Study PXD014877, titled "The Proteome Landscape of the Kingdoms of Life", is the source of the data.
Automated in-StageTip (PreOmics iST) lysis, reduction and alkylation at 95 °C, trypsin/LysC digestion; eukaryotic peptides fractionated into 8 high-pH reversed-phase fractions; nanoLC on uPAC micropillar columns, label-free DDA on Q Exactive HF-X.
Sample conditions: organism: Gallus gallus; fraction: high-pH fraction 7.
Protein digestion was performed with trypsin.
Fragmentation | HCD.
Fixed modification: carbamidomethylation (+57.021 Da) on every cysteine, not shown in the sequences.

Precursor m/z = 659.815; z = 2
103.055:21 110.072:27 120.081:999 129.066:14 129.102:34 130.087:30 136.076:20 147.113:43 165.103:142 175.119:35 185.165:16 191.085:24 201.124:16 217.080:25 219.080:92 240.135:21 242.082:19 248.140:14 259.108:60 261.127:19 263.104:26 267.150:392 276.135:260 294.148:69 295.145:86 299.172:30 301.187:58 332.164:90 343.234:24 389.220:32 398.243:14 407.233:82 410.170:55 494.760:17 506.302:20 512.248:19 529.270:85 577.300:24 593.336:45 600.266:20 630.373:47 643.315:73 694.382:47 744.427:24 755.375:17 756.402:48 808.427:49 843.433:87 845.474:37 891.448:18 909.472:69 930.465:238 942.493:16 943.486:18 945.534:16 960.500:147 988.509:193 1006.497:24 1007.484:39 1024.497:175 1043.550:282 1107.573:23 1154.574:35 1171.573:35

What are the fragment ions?
immonium F (120.081), y1-H2O (129.102), y1-NH3 (130.087), y1 (147.113), int(DT) (217.080), int(LM[Oxidation]) (261.127), int(FD) (263.104), a2 (267.150), y2 (294.148), b2 (295.145), y3-CH4SO (343.234), y3-H2O (389.220), y3 (407.233), b3 (410.170), y4 (506.302), y5 (593.336), y6 (694.382), y7-CH4SO (744.427), y7 (808.427), y8-CH4SO (845.474), y8 (909.472), y9-CH4SO (960.500), y9-H2O (1006.497), b9-H2O (1007.484), y9 (1024.497), y10-CH4SO (1107.573), y10 (1171.573)

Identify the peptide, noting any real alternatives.
FFDTNTSVLM[Oxidation]K
Confidence: 90%
Could also be: none found

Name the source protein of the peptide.
Cytoskeleton-associated protein 5 (CKAP5, Q14008, Homo sapiens), residues 1253 to 1263 (shared; other genes: 7).